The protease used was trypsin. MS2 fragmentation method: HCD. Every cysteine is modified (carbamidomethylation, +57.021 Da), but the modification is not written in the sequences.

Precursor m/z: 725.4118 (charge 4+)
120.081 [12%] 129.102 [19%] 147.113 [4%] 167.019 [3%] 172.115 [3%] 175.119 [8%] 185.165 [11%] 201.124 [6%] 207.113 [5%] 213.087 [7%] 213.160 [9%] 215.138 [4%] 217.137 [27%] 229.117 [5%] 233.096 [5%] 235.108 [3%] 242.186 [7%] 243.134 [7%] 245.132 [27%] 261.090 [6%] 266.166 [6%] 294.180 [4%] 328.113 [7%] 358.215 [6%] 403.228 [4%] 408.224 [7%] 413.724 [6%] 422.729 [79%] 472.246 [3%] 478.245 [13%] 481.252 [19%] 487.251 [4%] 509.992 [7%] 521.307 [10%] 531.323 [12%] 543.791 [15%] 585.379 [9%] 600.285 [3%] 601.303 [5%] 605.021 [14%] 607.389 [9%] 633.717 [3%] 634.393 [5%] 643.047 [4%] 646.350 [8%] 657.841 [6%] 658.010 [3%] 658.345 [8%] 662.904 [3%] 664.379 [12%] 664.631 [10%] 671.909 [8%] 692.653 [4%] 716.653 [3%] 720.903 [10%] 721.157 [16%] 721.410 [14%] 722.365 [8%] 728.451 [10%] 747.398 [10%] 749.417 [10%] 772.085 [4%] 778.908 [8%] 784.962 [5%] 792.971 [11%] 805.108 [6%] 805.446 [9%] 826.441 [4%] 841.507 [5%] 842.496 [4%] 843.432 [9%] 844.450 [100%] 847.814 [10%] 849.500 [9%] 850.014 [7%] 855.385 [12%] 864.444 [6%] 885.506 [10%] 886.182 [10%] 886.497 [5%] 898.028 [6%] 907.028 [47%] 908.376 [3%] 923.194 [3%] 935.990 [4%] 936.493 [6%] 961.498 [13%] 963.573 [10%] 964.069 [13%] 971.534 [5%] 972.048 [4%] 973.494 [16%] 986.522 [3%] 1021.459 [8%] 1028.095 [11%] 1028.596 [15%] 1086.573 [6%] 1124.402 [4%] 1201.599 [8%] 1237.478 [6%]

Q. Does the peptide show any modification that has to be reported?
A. No modification to report.

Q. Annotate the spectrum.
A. 844.450 -> y7, 422.729 -> y7^2+, 907.028 -> b16^2+, 217.137 -> a2, 245.132 -> b2, 973.494 -> y8, 721.157 -> precursor-NH3^4+, 1028.596 -> b18^2+ 13C, 543.791 -> y9^2+, 605.021 -> b16^3+, 721.410 -> precursor-NH3^4+ 13C, 964.069 -> b17^2+ 13C, 478.245 -> y8-H2O^2+, 531.323 -> y4, 664.379 -> y23^4+, 792.971 -> b14^2+, 1028.095 -> b18^2+, 720.903 -> precursor-H2O^4+, 847.814 -> y22^3+, 885.506 -> y23^3+, 728.451 -> b13^2+, 747.398 -> y6, 664.631 -> y23^4+ 13C, 963.573 -> b17^2+, 585.379 -> b5, 805.446 -> y21^3+ 13C, 843.432 -> y14^2+, 607.389 -> b11^2+, 722.365 -> y12^2+, 778.908 -> y13^2+, 658.345 -> y11^2+ 13C, 646.350 -> y5, 671.909 -> b12^2+, 1201.599 -> y10, 175.119 -> y1, 243.134 -> int EI, 242.186 -> int IK, 657.841 -> y11^2+, 413.724 -> y7-H2O^2+, 358.215 -> b3, 936.493 -> y16^2+ 13C, 266.166 -> y4^2+, 201.124 -> int ID-CO, 805.108 -> y21^3+, 898.028 -> b16-H2O^2+, 1086.573 -> y9, 601.303 -> y10^2+, 229.117 -> int ID, 215.138 -> int TL, 826.441 -> y7-H2O, 487.251 -> y8^2+, 772.085 -> y20^3+, 935.990 -> y16^2+, 403.228 -> y3, 692.653 -> y24^4+, 658.010 -> y17^3+, 923.194 -> y24^3+, 662.904 -> b12-H2O^2+, 986.522 -> y17^2+

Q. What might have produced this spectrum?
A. MLIKVKTLTGKEIEIDIEPTDKVER (0.99)